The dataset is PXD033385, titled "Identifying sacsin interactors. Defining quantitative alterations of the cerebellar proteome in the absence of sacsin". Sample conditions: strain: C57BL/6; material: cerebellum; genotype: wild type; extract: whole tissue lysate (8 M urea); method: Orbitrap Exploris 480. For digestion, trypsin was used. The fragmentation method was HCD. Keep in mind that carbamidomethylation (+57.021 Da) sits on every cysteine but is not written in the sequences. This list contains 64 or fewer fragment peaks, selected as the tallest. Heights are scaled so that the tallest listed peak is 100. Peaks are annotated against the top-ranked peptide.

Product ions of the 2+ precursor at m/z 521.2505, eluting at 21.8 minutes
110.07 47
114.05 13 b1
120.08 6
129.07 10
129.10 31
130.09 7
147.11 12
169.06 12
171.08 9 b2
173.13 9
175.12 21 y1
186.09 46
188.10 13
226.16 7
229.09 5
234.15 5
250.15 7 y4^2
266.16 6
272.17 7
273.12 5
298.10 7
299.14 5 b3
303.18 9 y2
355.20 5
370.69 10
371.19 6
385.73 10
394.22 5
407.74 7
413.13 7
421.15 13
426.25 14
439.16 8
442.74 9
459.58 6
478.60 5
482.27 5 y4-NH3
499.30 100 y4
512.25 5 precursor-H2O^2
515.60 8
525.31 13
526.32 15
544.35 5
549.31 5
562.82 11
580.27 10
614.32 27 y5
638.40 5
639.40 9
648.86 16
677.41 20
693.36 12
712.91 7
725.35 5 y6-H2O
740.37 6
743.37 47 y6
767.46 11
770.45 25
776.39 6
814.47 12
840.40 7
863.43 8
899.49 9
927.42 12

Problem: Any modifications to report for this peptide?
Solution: The answer is yes: acetylation on the N-terminus.

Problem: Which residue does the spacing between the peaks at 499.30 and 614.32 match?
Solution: Between the peaks lies a gap of 115.02, matching aspartate (D), for which the residue mass is 115.03.

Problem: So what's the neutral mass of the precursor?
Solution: Mass (neutral) 1040.486 Da, computed as (m/z − 1.00728) × 2.

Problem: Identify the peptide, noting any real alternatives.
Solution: [Acetyl]-AGQEDPVQR (0.99)
Another precursor seems to contribute: SGQQIVGPPR/2 at m/z 519.79, with 272.17: y2, 273.12: b3, 426.25: y4, 525.31: y5, 638.40: y6